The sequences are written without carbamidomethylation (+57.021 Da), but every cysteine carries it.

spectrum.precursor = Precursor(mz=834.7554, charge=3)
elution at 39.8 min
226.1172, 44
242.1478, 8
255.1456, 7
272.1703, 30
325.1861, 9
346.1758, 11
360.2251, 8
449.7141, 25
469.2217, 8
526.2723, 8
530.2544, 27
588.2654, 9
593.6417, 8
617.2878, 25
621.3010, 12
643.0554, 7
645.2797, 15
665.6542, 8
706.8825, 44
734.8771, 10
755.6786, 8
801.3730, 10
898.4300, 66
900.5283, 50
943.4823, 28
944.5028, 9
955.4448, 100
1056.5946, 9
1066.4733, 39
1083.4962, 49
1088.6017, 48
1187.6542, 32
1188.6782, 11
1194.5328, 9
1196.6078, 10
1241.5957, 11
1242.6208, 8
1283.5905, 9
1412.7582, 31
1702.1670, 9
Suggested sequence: SDKQQLGSVIYSIQGPGVDEEPR, probability 0.90
PTMs: none
Chemical formula: C107H172N30O39
Monoisotopic mass: 2501.2398 Da
Precursor error: +1.8 ppm
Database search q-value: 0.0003
From protein: Cadherin-15 (CDH15, P55291)
Ions assigned:
int(QL)	242.1478
y2-NH3	255.1456
y2	272.1703
y8++	449.7141
y9-H2O++	469.2217
y4	530.2544
y5	645.2797
y7	801.3730
y8	898.4300
b9	943.4823
y9	955.4448
y10-NH3	1066.4733
y10	1083.4962

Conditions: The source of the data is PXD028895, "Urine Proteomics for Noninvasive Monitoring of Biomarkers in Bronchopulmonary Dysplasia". Species sampled: Homo sapiens. Proteins were cut into peptides with trypsin. Acquisition details: instrument Q Exactive, fragmentation HCD.